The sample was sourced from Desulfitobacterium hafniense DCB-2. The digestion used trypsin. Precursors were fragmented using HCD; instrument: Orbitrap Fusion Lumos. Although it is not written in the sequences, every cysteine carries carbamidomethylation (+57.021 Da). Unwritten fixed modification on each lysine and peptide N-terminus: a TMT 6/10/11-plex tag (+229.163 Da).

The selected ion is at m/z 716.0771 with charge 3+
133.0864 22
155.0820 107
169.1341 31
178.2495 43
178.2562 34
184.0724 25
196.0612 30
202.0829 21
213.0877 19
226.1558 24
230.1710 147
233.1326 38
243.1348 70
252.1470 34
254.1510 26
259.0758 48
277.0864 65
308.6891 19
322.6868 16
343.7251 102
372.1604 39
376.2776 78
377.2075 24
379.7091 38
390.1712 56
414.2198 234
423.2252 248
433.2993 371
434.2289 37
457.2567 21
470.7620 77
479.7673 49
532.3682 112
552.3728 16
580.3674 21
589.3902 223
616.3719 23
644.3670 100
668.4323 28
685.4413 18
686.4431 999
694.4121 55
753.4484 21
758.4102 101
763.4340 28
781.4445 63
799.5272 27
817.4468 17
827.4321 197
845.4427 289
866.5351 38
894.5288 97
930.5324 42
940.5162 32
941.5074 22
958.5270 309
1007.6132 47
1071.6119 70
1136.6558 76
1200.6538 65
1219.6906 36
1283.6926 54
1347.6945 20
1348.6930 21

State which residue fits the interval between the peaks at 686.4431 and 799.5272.
The difference is 113.0841, which corresponds to leucine or isoleucine (L/I), residue mass 113.0841.

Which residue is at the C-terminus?
Lysine, i.e. K.

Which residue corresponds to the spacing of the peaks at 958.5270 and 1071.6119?
The gap is 113.0849, which matches leucine or isoleucine (L/I), residue mass 113.0841.

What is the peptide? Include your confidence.
M[+15.9949]GPLNSLLEM[+15.9949]IPGVGK
Confidence in the match: 99%

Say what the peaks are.
376.2776 -> y1, 433.2993 -> y2, 532.3682 -> y3, 589.3902 -> y4, 686.4431 -> y5, 343.7251 -> y5^2, 799.5272 -> y6, 377.2075 -> b1, 434.2289 -> b2, 644.3670 -> b4, 758.4102 -> b5, 845.4427 -> b6, 958.5270 -> b7, 1071.6119 -> b8, 1200.6538 -> b9, 1347.6945 -> b10, 580.3674 -> b4-CH4SO, 694.4121 -> b5-CH4SO, 781.4445 -> b6-CH4SO, 827.4321 -> b6-H2O, 894.5288 -> b7-CH4SO, 940.5162 -> b7-H2O, 941.5074 -> b7-NH3, 1007.6132 -> b8-CH4SO, 1136.6558 -> b9-CH4SO, 1283.6926 -> b10-CH4SO, 616.3719 -> a4, 817.4468 -> a6, 930.5324 -> a7, 155.0820 -> internal GP, 184.0724 -> internal NS-H2O, 202.0829 -> internal NS, 243.1348 -> internal LE, 254.1510 -> internal PGV, 259.0758 -> internal EM[+15.9949]-H2O, 277.0864 -> internal EM[+15.9949], 372.1604 -> internal LEM[+15.9949]-H2O, 390.1712 -> internal LEM[+15.9949], 230.1710 -> whole tag, 1348.6930 -> b10 isotope

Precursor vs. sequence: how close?
Against the calculated m/z of 716.0721, the error is +7.0 ppm.

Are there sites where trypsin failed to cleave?
Missed cleavages: none.